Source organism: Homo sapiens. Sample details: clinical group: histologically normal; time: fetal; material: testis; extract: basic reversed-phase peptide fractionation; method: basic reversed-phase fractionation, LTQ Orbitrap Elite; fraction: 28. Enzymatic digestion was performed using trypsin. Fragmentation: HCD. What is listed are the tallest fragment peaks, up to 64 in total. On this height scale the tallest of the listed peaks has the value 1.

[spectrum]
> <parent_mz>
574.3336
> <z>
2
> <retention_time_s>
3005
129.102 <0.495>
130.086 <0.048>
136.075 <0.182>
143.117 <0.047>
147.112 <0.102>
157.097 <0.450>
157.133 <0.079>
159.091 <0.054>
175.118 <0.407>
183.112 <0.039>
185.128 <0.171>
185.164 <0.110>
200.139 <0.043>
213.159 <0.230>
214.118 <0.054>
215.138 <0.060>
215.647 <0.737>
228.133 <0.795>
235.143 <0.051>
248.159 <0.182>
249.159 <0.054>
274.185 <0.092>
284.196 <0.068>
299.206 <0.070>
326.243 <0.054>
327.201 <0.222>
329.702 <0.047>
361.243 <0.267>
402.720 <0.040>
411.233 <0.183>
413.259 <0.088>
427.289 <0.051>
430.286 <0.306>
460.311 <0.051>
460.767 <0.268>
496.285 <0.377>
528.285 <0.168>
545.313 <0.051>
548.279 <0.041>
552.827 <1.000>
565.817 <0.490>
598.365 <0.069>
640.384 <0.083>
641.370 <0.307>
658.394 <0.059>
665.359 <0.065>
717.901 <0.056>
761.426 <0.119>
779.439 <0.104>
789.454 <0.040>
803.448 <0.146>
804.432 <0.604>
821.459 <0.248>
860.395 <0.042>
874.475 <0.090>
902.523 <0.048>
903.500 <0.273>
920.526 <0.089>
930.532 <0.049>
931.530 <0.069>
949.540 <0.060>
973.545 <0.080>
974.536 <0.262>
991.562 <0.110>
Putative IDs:
#1 (+43.01)-LAVYIDRVR [confident, 99%]
Calculated monoisotopic mass: 1146.6509 Da | Protein match: Prelamin-A/C (LMNA, P02545) | Protein positions: 42-50 | Organism: Homo sapiens | Residues whose order the peaks leave open: none
Matched peaks: 175.12 = y1 +R, 274.19 = y2 +V, 430.29 = y3 +R, 545.31 = y4 +D, 658.39 = y5 +I, 329.70 = y5++, 821.46 = y6 +Y, 411.23 = y6++, 920.53 = y7 +V, 460.77 = y7++, 991.56 = y8 +A, 496.29 = y8++, 157.10 = b1 +(+43.01)-L, 228.13 = b2 +A, 327.20 = b3 +V, 874.48 = b7, 973.55 = b8 +V, 413.26 = y3-NH3, 528.29 = y4-NH3, 640.38 = y5-H2O, 641.37 = y5-NH3, 803.45 = y6-H2O, 804.43 = y6-NH3, 402.72 = y6-NH3++, 902.52 = y7-H2O, 903.50 = y7-NH3, 974.54 = y8-NH3, 129.10 = a1, 200.14 = a2, 299.21 = a3, 565.82 = prec-NH3++, 548.28 = internal YIDR, 136.08 = Imm-Y